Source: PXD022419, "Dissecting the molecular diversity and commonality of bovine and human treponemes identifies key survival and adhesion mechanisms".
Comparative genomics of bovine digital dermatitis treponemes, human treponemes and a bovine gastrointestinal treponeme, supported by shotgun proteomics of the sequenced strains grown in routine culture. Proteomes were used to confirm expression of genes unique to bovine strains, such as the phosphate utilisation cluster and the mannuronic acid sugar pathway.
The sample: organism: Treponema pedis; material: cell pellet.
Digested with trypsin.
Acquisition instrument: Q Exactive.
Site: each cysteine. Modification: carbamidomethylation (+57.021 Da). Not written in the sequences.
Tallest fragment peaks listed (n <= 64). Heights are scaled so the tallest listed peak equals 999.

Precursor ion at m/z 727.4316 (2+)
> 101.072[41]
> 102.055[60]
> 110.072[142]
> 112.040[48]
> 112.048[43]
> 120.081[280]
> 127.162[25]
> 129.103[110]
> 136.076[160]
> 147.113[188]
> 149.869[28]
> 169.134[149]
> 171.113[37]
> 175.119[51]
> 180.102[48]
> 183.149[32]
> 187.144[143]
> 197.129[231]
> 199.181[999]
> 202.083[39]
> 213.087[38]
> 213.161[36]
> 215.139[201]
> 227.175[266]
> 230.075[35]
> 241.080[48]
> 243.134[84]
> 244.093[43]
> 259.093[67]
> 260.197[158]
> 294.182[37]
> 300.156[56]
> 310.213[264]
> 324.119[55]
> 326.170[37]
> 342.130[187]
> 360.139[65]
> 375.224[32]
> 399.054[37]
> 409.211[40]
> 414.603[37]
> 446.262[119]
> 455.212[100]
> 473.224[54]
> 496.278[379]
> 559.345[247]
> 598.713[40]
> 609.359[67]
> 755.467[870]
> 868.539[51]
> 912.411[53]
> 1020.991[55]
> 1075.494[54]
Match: LIEETLPVLADLK 0.99
Modifications: none
Formula: C67H116N14O21
Backbone bonds with an ion: 7 of 12
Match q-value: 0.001
Source protein: HEAT repeat domain-containing protein (TPE_2241, S5ZWF3)
Residues: 273-285
Neutral mass: 1452.849 Da
Assigned peaks:
102.06 Imm-E
129.10 y1-H2O+
147.11 y1+
169.13 int. PV-CO
187.14 int. TL-CO
197.13 int. PV
199.18 a2+
213.16 int. VL
215.14 int. TL
227.18 b2+
241.08 int. EE-H2O
243.13 int. IE
259.09 int. EE
260.20 y2+
300.16 int. LAD
310.21 int. LPV
342.13 int. EET-H2O
360.14 int. EET
375.22 y3+
446.26 y4+
473.22 int. IEET
496.28 int. PVLAD
559.35 y5+
609.36 int. PVLADL
755.47 y7+